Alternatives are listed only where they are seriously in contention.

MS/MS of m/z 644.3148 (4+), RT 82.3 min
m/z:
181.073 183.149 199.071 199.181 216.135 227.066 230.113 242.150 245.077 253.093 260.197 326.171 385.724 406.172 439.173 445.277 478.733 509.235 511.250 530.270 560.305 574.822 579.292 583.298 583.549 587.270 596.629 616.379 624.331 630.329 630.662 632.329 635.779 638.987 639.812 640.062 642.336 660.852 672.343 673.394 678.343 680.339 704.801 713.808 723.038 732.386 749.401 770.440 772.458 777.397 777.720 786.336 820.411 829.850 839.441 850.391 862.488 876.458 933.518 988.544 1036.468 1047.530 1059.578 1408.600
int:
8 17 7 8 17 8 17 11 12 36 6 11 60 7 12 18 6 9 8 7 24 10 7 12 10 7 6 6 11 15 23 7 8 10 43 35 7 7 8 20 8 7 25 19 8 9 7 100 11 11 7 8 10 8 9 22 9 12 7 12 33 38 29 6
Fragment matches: 216.135: internal SK | 227.066: b2-H2O | 242.150: internal QI | 245.077: b2 | 260.197: y2 | 326.171: internal PLD | 385.724: y7²⁺ | 445.277: y4 | 509.235: b8-H2O²⁺ | 511.250: internal PLDGQ | 560.305: y5 | 574.822: y10²⁺ | 583.298: y19⁴⁺ | 583.549: y19⁴⁺+i | 624.331: internal PLDGQI | 632.329: y11²⁺ | 639.812: prec-H2O⁴⁺ | 640.062: prec-NH3⁴⁺ | 673.394: y6 | 680.339: y17³⁺ | 704.801: b11-H2O²⁺ | 713.808: b11²⁺ | 723.038: y18³⁺ | 770.440: y7 | 777.397: y19³⁺ | 786.336: b12-H2O²⁺ | 829.850: b13-H2O²⁺ | 1408.600: b11-H2O
Top candidate: EDYKDRIDEFDYSKPLDGQIK (high, 99%)
Mods: none
Monoisotopic mass: 2573.2286 Da
Precursor mass error: +0.6 ppm
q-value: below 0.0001
Protein: succinate dehydrogenase (NEMVEDRAFT_v1g113343, A7SCJ3)
Protein positions: 576-596
Taxon: Nematostella vectensis
Measured neutral mass: 2573.230 Da
Order taken from the database: E1-D2, D5-F10, Y12-K14, G18-Q19, I20-K21

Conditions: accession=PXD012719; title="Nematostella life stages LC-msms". Sample from Nematostella vectensis. The sample was digested using trypsin. Instrument: Q Exactive, HCD.